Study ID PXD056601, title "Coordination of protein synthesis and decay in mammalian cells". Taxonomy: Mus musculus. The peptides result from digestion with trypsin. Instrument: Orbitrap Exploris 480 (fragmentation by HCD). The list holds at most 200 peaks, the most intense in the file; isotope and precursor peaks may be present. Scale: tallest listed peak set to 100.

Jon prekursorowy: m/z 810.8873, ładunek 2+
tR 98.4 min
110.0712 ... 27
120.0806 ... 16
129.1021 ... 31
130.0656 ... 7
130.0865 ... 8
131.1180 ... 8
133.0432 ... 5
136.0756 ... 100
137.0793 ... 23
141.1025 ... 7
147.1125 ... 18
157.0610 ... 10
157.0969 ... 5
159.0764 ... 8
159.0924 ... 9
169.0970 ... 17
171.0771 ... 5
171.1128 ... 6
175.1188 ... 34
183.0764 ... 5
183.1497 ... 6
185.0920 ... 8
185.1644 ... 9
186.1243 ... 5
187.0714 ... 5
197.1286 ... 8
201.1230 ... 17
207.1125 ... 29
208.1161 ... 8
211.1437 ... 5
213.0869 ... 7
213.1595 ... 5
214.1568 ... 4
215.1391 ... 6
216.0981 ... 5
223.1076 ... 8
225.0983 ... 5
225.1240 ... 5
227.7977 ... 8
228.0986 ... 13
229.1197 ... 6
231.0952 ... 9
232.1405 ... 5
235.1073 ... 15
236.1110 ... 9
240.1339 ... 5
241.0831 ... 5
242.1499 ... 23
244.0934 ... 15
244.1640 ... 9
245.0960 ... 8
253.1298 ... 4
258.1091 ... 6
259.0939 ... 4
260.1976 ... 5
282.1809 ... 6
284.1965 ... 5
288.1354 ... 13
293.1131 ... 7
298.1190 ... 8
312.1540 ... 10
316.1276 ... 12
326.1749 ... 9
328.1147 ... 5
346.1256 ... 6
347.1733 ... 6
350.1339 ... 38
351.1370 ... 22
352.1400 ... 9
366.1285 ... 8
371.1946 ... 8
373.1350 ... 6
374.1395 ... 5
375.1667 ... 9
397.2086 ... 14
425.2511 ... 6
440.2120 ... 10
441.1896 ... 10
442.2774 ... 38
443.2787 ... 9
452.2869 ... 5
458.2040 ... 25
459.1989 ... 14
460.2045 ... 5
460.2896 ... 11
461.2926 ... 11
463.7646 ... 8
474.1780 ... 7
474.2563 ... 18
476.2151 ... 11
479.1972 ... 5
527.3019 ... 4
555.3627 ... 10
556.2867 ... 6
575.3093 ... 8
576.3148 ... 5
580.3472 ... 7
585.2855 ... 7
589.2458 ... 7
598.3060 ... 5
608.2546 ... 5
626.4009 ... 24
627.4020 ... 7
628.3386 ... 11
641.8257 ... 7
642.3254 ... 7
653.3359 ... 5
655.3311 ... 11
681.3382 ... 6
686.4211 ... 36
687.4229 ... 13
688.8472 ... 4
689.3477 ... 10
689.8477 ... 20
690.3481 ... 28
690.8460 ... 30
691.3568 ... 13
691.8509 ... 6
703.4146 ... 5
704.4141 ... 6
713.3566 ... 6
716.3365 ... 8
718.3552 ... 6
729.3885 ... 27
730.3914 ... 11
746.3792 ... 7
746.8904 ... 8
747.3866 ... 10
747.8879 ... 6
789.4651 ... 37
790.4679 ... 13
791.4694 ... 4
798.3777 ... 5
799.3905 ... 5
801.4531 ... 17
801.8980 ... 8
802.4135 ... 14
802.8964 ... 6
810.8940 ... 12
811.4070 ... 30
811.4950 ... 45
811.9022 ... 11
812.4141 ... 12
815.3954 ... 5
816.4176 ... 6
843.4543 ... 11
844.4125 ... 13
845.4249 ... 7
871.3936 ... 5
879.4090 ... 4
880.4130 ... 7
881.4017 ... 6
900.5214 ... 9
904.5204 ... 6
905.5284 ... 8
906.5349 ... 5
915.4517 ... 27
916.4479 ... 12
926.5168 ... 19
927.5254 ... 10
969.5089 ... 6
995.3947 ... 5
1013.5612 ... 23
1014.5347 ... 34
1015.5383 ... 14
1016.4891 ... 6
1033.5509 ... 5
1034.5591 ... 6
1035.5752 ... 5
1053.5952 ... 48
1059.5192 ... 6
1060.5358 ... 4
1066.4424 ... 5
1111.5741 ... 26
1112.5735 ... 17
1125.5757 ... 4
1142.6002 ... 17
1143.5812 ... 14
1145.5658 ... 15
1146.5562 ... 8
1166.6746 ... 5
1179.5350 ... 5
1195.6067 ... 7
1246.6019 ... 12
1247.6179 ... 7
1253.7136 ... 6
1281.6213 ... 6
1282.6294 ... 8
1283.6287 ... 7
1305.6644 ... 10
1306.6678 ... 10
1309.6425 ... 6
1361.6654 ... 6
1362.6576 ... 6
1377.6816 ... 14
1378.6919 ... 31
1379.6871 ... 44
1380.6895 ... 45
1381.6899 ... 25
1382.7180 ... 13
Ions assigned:
- 136.08: Y immonium
- 442.28: y4
- 789.47: y7
- 175.12: y1
- 110.07: H immonium
- 626.40: y6
- 137.08: Y immonium M+1
- 1013.56: y9
- 926.52: y8
- 1142.60: y10
- 459.20: internal SHYA
- 288.14: a2
- 790.47: y7 M+1
- 810.89: prec^2
- 316.13: b2
- 1306.67: y11 M+1
- 555.36: y5
- 1305.66: y11
- 927.53: y8 M+1
- 159.09: W immonium
- 443.28: y4 M+1
- 801.90: prec-H2O^2
- 463.76: y8^2
- 298.12: b2-H2O
- 627.40: y6 M+1
- 746.38: y12^2
- 425.25: y4-NH3
- 282.18: internal ALP
- 232.14: y2
- 995.39: b7
- 460.20: internal SHYA M+1
- 479.20: b3
- 653.34: y11^2
- 1066.44: b8
- 791.47: y7 M+2
- 1125.58: y10-NH3
Assignment: Q(deam)WYESHYALPLGR (probable)
Elemental formula: C76H105N19O21
Calculated mass: 1619.7732 Da
Mass error: -8.1 ppm
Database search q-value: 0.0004
Measured neutral mass: 1619.760 Da